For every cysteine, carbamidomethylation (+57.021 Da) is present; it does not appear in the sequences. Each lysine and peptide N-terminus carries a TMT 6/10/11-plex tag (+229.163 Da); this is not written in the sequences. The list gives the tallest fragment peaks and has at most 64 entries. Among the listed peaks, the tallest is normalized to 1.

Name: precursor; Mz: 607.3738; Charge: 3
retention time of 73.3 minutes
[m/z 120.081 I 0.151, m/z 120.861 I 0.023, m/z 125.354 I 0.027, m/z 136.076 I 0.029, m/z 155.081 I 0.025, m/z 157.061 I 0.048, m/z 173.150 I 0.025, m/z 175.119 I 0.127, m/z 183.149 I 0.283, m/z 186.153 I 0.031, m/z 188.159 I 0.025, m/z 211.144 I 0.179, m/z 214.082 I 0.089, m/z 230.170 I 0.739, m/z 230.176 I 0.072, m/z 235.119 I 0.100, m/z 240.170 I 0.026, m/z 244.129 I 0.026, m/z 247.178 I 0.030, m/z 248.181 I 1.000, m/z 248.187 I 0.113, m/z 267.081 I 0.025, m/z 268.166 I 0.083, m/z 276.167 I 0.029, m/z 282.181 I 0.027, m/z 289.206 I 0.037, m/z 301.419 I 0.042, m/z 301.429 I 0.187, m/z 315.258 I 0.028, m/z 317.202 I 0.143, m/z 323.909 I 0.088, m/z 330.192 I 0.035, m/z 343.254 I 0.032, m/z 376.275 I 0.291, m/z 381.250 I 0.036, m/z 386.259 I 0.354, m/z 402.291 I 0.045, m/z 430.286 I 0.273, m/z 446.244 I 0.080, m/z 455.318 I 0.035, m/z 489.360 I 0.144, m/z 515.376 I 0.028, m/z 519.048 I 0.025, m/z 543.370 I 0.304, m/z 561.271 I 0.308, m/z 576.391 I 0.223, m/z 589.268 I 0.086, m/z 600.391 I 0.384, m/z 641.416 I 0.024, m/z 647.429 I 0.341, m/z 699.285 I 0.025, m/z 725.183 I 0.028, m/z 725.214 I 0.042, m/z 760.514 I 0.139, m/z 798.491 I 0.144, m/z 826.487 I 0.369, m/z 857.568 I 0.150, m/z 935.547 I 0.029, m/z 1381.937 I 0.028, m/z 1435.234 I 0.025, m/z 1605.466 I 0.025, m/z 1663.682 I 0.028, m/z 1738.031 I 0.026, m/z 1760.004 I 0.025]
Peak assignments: y1 +K 376.275, y2 +L 489.360, y3 +S 576.391, y4 +A 647.429, y5 +L 760.514, y6 +P 857.568, b1 +S 317.202, b2 +L 430.286, b3 +L 543.370, b4 +G 600.391, b6 +PE 826.487, a1 289.206, a2 402.291, a3 515.376, a6 798.491, LGP internal 268.166, PLA internal 282.181, LLGP internal 381.250, intact tag 230.170
Leading candidate: SLLGPEHPLASLK
Match probability: 0.99
Next best: n/a
Modified residues: only the fixed ones
Monoisotopic mass: 1819.0973 Da
Precursor mass error: +1.2 ppm
Share of listed intensity explained: 49%
Bonds covered: 11 of 12
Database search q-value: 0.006
Observed mass: 1819.100 Da
Specificity: one end was not made by the enzyme
Stretches of unproven order: P5-E6

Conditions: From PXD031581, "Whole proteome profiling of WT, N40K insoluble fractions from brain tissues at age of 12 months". Sample source (organism): Mus musculus. Experimental condition: run type: fraction series; material: hippocampus; time: 12 months of age; extract: RIPA-insoluble fraction (8 M urea, 2% SDS); tmt mix: wild type and N40K transgenic; fraction: 28. Digested with trypsin. Measured on Q Exactive HF (HCD).